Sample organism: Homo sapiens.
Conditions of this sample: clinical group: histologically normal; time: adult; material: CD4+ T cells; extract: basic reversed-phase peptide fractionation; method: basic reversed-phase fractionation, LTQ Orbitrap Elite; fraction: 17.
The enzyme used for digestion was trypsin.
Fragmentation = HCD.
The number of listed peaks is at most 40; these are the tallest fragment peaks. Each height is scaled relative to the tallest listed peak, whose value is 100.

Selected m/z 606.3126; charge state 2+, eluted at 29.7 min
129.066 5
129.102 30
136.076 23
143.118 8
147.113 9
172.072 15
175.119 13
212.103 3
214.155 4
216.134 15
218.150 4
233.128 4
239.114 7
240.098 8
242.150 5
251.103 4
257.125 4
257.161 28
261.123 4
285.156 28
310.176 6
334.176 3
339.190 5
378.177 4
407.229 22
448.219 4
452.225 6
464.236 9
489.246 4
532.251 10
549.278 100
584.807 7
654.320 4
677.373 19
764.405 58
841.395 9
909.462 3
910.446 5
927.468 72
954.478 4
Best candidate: [+43.0058]-AGIYSKPGGYR - almost certain
Mods: carbamylation on the N-terminus | Monoisotopic mass: 1210.6095 Da | Intensity explained: 74% | Bonds covered: 7 of 10 | From protein: Guanylate-binding protein 1 (GBP1, P32455) | Species: Homo sapiens | Observed mass: 1210.611 Da | Residues the ladder does not order: A1-G2, G8-Y10
Annotated peaks: imm(Y) = 136.076, b2+ = 172.072, y1+ = 175.119, internal PGG = 212.103, internal SK = 216.134, internal YS = 251.103, a3+ = 257.161, b3+ = 285.156, internal GIY = 334.176, y6++ = 339.190, y3-NH3+ = 378.177, b4+ = 448.219, y4+ = 452.225, y8++ = 464.236, y5-NH3+ = 532.251, y5+ = 549.278, y6+ = 677.373, y7+ = 764.405, y8-H2O+ = 909.462, y8-NH3+ = 910.446, y8+ = 927.468